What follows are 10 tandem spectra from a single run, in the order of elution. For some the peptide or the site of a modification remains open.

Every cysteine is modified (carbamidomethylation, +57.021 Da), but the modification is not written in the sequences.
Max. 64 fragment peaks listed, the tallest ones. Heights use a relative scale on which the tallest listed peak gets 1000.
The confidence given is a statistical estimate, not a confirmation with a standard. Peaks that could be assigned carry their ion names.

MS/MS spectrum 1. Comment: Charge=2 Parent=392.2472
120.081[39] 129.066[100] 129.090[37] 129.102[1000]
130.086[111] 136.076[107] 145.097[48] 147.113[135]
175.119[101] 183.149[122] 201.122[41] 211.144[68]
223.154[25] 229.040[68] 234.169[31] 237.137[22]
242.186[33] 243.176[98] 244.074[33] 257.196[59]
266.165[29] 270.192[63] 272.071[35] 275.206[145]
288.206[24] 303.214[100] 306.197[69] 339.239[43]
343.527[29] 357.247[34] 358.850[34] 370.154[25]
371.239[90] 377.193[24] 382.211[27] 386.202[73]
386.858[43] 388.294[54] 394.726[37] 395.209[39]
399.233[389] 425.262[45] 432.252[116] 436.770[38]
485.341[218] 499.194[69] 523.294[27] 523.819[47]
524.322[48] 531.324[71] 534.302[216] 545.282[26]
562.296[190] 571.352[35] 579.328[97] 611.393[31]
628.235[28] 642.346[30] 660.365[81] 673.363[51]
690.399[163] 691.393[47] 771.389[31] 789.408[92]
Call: unknown
Observed mass: 782.480 Da

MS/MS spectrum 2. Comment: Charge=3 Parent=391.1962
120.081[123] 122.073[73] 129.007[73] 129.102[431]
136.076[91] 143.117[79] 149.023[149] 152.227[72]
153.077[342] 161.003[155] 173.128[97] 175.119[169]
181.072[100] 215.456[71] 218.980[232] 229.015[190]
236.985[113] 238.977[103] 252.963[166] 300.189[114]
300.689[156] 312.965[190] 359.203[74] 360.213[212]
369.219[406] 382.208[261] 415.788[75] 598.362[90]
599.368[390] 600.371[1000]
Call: not identified
Observed mass: 1170.567 Da

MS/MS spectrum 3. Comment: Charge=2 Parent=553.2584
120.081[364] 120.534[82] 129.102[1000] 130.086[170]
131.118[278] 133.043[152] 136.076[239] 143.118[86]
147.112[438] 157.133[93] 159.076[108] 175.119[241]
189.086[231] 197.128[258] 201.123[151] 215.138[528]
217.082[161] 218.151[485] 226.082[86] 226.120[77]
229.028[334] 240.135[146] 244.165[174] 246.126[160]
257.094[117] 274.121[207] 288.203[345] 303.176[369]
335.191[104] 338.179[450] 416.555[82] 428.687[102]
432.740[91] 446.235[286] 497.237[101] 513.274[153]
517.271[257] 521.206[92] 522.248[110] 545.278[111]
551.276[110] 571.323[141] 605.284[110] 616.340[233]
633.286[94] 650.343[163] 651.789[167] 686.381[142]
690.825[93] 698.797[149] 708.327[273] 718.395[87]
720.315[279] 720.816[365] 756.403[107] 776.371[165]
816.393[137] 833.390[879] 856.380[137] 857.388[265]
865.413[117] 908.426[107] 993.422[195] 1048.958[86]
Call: unidentified
Observed mass: 1104.502 Da

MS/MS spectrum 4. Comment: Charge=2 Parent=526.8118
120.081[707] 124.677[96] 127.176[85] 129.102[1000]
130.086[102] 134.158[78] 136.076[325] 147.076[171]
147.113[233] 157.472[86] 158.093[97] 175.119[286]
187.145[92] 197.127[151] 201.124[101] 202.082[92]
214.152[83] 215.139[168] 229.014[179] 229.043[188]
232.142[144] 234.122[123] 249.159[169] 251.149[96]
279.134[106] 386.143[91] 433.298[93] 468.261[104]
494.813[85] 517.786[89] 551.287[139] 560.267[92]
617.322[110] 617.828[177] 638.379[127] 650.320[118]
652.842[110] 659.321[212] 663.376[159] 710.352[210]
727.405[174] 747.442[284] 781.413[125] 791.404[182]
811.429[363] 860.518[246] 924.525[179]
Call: unidentified
Observed mass: 1051.609 Da

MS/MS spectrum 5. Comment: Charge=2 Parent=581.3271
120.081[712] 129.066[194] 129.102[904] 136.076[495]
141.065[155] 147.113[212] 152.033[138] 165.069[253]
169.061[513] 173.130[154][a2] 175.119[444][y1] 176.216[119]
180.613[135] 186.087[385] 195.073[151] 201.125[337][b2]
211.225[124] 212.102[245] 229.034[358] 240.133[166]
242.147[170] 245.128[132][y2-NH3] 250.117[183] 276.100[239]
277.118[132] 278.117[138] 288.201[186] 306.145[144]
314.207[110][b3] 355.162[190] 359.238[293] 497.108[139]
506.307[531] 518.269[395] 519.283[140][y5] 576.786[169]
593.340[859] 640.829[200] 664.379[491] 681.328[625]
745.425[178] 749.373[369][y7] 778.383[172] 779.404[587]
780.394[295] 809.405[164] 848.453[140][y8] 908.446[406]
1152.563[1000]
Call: SLLVTELGSSR
Assignment confidence: favoured
Could also be: none
Observed mass: 1160.640 Da
Looks chimeric with: GQM[Oxidation]QKPFEDASFALR (3+), giving 186.087 [b2]; 288.201 [y2]; 359.238 [y3]; 506.307 [y4]; 593.340 [y5]; 664.379 [y6]; 779.404 [y7]; 908.446 [y8]; 1152.563 [y10]

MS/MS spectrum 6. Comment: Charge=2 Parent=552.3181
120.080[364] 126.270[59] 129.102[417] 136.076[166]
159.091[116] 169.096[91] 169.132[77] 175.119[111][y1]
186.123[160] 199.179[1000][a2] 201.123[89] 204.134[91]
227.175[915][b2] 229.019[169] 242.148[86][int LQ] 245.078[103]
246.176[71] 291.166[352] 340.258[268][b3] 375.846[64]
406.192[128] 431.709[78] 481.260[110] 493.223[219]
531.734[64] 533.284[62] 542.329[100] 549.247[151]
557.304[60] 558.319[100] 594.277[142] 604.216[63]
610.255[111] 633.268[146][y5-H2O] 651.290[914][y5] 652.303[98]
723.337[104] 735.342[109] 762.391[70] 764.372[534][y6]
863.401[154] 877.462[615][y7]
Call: IILLQSTCR
Assignment confidence: uncertain
Could also be: none
Observed mass: 1102.622 Da

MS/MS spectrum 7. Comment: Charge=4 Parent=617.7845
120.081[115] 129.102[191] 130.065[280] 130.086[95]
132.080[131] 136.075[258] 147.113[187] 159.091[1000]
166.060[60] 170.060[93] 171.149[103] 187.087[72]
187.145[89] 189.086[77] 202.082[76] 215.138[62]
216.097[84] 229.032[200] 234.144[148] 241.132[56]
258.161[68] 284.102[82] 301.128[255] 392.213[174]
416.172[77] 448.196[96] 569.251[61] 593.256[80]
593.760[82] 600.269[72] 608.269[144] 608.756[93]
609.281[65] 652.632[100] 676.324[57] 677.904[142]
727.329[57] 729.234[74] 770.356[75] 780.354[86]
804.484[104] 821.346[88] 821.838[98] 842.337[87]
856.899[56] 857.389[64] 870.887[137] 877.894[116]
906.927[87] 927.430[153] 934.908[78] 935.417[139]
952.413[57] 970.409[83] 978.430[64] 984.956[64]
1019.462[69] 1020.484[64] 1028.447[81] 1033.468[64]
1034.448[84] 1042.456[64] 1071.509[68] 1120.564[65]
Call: none found
Observed mass: 2467.109 Da

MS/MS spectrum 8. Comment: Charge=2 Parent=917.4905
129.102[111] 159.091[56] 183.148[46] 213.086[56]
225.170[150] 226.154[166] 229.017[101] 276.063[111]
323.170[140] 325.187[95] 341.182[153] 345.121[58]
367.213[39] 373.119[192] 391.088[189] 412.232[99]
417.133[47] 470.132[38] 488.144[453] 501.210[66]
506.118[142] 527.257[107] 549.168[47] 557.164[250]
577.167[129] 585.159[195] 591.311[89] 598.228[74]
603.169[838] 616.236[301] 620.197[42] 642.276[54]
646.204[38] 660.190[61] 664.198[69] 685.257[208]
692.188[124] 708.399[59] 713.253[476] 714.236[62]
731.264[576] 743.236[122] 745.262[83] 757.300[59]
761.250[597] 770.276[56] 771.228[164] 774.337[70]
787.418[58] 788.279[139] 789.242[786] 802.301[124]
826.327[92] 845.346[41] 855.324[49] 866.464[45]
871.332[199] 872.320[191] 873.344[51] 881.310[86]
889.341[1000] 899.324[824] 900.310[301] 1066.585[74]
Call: no peptide assigned
Observed mass: 1832.966 Da

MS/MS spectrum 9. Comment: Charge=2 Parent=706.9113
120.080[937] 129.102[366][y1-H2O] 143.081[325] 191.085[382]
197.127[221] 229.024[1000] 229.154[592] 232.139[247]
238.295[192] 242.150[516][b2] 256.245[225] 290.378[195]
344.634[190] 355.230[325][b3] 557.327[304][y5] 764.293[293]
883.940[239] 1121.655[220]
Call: LQLLTWTPLEAK
Assignment confidence: uncertain
Could also be: none
Observed mass: 1411.808 Da

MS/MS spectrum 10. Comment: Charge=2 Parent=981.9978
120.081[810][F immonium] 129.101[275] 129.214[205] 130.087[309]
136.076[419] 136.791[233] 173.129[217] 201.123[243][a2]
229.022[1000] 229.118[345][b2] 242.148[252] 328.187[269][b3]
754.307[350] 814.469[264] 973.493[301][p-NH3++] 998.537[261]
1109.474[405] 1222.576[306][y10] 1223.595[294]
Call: DLVVSQVISAEEFWANR
Assignment confidence: uncertain
Could also be: none
Observed mass: 1961.981 Da

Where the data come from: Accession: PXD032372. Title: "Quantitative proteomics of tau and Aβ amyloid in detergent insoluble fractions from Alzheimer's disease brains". The sample is from Homo sapiens. Sample details: material: frontal cortex; clinical group: Alzheimer's disease. Digestion: trypsin. MS instrument: Orbitrap Eclipse | fragmentation: HCD.